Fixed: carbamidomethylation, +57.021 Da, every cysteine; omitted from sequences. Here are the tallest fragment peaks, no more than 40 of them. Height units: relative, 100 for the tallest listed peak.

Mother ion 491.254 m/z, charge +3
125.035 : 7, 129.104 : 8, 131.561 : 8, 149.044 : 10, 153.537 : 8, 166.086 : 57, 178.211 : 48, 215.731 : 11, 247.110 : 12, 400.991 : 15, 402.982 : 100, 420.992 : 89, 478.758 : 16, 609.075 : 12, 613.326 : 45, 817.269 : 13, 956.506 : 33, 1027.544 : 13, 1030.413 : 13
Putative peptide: VM(+15.99)PTAPPDKKDEK
Estimated probability: 0.90
Runners-up: none in contention
Molecular formula: C63H106N16O22S
Theoretical neutral mass: 1470.7388 Da
Residues whose order the peaks leave open: V1-M2, P3-T4, P6-K13
Peak annotations:
125.035 : 7 "?", 129.104 : 8 "y1-18", 131.561 : 8 "?", 149.044 : 10 "?", 153.537 : 8 "?", 166.086 : 57 "?", 178.211 : 48 "?", 215.731 : 11 "?", 247.110 : 12 "b2", 400.991 : 15 "?", 402.982 : 100 "?", 420.992 : 89 "?", 478.758 : 16 "y8^2+", 609.075 : 12 "?", 613.326 : 45 "y11^2+", 817.269 : 13 "?", 956.506 : 33 "y8", 1027.544 : 13 "y9", 1030.413 : 13 "?"

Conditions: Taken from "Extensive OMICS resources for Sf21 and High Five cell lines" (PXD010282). Species listed for the study: Spodoptera frugiperda and Trichoplusia ni. Protease used: trypsin. These are deconvoluted peaks, so an ion of higher charge, the precursor included, can appear at its 1+ m/z.